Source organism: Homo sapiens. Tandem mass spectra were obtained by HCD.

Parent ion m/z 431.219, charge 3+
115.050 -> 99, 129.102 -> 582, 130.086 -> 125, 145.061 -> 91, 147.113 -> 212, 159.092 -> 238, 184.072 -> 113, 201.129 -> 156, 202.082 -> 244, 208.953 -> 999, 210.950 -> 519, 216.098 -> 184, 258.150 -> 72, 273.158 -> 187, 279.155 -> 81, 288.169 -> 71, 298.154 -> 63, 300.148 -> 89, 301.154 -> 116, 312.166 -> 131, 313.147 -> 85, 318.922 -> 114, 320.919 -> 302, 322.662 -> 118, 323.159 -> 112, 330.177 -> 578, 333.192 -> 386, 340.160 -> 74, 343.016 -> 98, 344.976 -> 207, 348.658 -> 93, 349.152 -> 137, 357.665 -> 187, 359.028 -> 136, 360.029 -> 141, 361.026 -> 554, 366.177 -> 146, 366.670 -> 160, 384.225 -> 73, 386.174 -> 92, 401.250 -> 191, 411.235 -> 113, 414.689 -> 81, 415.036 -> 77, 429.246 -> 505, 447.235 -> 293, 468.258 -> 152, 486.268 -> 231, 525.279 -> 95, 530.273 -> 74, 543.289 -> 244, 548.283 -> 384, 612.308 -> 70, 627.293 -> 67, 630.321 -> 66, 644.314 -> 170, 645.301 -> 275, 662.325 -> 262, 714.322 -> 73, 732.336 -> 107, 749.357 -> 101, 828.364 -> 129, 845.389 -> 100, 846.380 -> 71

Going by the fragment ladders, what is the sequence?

The precursor is at m/z 431.219, its charge is 3+, and its neutral mass is 1290.635 Da.

Stepping through the y ions from the C-terminus, beginning from water plus a proton (19.018):
y1 147.113: +128.095 = K
y2 333.192: +186.079 = W
y3 447.235: +114.043 = N
y4 548.283: +101.048 = T
y5 662.325: +114.042 = N
y6 749.357: +87.032 = S
From the last y ion to the whole peptide (MH+): 542.29 = an open gap

b series from the N-terminal end, starting value H+ (1.007):
b? 273.158: +272.151 = an open gap
b? 330.177: +57.019 = G
b? 429.246: +99.069 = V
b? 486.268: +57.022 = G
b? 543.289: +57.021 = G
b? 630.321: +87.032 = S

Reading, N- to C-terminus: [272.151]GVGGSNTNWK (unresolved stretches are given as masses).

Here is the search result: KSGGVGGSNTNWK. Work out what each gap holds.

272.151: KSG, 272.148 by calculation
Peptide mass: 1290.632 Da (calculated).

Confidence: 0.99
Peak identities: int(GG) (115.050); y1-H2O (129.102); y1-NH3 (130.086); int(SG) (145.061); y1 (147.113); imm(W) (159.092); int(SN-H2O) (184.072); int(SN) (202.082); int(NT) (216.098); b3 (273.158); b4-H2O (312.166); b4-NH3 (313.147); y5-H2O^2 (322.662); b4 (330.177); y2 (333.192); y6-H2O^2 (366.177); y6-NH3^2 (366.670); a5 (401.250); b5-H2O (411.235); b5 (429.246); y3 (447.235); b6-H2O (468.258); b6 (486.268); b7-H2O (525.279); y4-H2O (530.273); b7 (543.289); y4 (548.283); b8-H2O (612.308); b8 (630.321); y5-H2O (644.314); y5-NH3 (645.301); y5 (662.325); y6-NH3 (732.336); y6 (749.357); y8-H2O (845.389); y8-NH3 (846.380)